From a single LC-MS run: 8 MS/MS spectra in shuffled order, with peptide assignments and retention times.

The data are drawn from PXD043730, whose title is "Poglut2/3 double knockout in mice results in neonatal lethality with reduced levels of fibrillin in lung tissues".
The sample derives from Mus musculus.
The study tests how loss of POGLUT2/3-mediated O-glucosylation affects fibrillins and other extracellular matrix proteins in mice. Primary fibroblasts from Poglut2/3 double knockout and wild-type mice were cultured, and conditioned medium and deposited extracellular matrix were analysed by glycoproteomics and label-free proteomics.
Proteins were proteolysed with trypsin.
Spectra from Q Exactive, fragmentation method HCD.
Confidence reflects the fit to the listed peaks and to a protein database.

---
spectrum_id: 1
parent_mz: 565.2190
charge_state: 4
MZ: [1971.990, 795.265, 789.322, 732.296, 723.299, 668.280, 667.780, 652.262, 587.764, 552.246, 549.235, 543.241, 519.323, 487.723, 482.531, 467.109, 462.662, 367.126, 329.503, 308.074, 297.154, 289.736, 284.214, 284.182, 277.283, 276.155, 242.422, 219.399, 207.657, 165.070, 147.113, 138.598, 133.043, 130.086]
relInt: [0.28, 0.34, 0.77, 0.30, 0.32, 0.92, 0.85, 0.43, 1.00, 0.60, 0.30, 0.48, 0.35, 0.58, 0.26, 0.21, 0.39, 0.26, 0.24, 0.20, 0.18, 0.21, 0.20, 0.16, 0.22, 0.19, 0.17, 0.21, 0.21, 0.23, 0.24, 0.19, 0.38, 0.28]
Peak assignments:
y1-NH3: 130.086
C(cam) immonium: 133.043
y1: 147.113
y2: 276.155
b2: 308.074
b7²⁺: 462.662
y8²⁺: 487.723
y9-H2O²⁺: 543.241
y9²⁺: 552.246
y10²⁺: 587.764
y5: 652.262
y11²⁺: 667.780
y11²⁺ M+1: 668.280
y12-H2O²⁺: 723.299
y12²⁺: 732.296
y6: 789.322
b6: 795.265
What it could be:
1) M(+15.99)C(+57.02)KDEDEC(+57.02)AEGKHDC(+57.02)TEK (confidence 99%)
RT: 3.1 min

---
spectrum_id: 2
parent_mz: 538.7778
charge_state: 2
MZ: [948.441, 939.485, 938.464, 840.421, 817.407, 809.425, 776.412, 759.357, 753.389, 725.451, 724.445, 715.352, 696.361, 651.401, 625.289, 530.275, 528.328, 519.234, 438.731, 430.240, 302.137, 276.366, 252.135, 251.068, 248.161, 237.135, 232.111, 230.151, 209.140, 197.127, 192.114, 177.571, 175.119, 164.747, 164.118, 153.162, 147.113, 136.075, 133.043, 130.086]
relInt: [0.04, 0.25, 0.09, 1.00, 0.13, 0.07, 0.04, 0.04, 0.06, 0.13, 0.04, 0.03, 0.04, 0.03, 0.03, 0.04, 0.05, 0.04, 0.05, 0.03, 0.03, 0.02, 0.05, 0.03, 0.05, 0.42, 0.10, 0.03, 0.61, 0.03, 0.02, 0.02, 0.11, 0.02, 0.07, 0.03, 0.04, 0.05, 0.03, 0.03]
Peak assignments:
y1: 175.119
a2: 209.140
b2: 237.135
y6: 696.361
y7: 753.389
y8: 840.421
y9: 939.485
What it could be:
1) HVSGFSSSLR (confidence 99%)
RT: 30.3 min

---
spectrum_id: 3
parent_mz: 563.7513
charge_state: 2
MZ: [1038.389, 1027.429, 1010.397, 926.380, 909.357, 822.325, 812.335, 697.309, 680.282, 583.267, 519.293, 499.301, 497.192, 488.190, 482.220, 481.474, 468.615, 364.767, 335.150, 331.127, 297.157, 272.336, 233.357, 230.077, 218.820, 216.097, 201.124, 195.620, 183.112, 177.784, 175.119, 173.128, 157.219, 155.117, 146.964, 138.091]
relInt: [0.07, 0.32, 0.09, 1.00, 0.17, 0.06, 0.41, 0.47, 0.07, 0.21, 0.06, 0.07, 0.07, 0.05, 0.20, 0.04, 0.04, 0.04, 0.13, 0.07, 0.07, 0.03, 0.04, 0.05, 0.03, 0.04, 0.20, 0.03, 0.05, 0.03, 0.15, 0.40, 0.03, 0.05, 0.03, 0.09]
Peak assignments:
a2: 173.128
y1: 175.119
b2-H2O: 183.112
b2: 201.124
int TN: 216.097
int ND: 230.077
b3-H2O: 297.157
int TND: 331.127
y2: 335.150
y3: 482.220
y4: 583.267
y5-NH3: 680.282
y5: 697.309
y6: 812.335
y7-NH3: 909.357
y7: 926.380
y8-NH3: 1010.397
y8: 1027.429
What it could be:
1) VTNDNTFC(+57.02)R (confidence 99%)
RT: 25.4 min

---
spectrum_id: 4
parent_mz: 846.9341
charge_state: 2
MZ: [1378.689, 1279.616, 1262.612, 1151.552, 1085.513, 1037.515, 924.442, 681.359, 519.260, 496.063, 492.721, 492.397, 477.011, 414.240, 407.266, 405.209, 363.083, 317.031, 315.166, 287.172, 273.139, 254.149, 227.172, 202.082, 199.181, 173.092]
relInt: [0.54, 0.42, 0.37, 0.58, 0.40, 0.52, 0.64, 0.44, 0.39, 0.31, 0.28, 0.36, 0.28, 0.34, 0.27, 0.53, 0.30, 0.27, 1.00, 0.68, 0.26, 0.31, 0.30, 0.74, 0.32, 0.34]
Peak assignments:
b3: 202.082
a4: 287.172
b4: 315.166
y5: 405.209
b5: 414.240
y10²⁺: 519.260
y7: 681.359
y9: 924.442
y10: 1037.515
y11: 1151.552
y12-NH3: 1262.612
y12: 1279.616
y13: 1378.689
What it could be:
1) SGGLVQNIDQLYSGGGK (confidence 99%)
RT: 66.3 min

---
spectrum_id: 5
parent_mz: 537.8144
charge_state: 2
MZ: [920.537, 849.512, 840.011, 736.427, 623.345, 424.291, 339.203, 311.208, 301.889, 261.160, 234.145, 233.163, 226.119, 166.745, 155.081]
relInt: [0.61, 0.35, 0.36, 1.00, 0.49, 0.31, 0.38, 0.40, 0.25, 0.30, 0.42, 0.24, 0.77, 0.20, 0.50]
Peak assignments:
b2: 155.081
b3: 226.119
int IF-CO: 233.163
y2: 234.145
int IF: 261.160
a4: 311.208
b4: 339.203
y5: 623.345
y6: 736.427
y7: 849.512
y8: 920.537
What it could be:
1) GPALIFIESK (confidence 99%)
RT: 61.7 min

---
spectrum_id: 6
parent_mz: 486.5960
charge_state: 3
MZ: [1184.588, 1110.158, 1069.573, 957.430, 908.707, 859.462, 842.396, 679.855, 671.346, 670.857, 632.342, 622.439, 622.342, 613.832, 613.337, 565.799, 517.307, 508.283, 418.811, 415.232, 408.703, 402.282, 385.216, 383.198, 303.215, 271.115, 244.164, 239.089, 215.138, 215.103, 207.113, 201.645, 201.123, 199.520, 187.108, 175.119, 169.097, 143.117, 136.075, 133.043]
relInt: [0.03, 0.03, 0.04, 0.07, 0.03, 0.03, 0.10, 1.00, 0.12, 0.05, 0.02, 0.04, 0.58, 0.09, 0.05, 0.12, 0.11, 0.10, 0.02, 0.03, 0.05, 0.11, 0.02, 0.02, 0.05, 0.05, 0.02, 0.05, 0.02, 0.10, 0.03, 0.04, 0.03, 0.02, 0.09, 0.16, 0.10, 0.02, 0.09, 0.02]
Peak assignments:
y1: 175.119
a2: 187.108
y3²⁺: 201.645
b2: 215.103
y2: 303.215
int LDR: 385.216
y3: 402.282
y10³⁺: 415.232
y8²⁺: 508.283
y4: 517.307
y9²⁺: 565.799
y10-H2O²⁺: 613.337
y10-NH3²⁺: 613.832
y10²⁺: 622.342
y5: 632.342
y11-H2O²⁺: 670.857
y11-NH3²⁺: 671.346
y11²⁺: 679.855
y7: 859.462
What it could be:
1) VDLDRLNDDVKR (confidence 99%)
RT: 38.4 min

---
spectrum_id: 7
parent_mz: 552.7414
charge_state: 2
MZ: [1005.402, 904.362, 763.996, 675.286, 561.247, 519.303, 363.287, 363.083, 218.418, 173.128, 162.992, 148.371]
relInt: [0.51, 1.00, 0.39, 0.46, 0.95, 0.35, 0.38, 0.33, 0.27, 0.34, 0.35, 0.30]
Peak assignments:
a2: 173.128
y4: 561.247
y5: 675.286
y7: 904.362
y8: 1005.402
What it could be:
1) VTNDNPEC(+57.02)R (confidence 99%)
RT: 10.7 min

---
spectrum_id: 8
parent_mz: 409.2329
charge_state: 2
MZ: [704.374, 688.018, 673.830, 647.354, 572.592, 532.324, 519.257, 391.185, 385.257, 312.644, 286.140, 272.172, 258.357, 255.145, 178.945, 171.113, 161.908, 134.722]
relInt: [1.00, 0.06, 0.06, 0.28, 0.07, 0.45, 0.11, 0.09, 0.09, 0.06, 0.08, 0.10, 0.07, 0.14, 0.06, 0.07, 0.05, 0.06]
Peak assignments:
b2: 171.113
y2-NH3: 255.145
y2: 272.172
b3: 286.140
y3: 385.257
y4: 532.324
y5: 647.354
y6: 704.374
What it could be:
1) IGDFLPR (confidence 99%)
RT: 50.3 min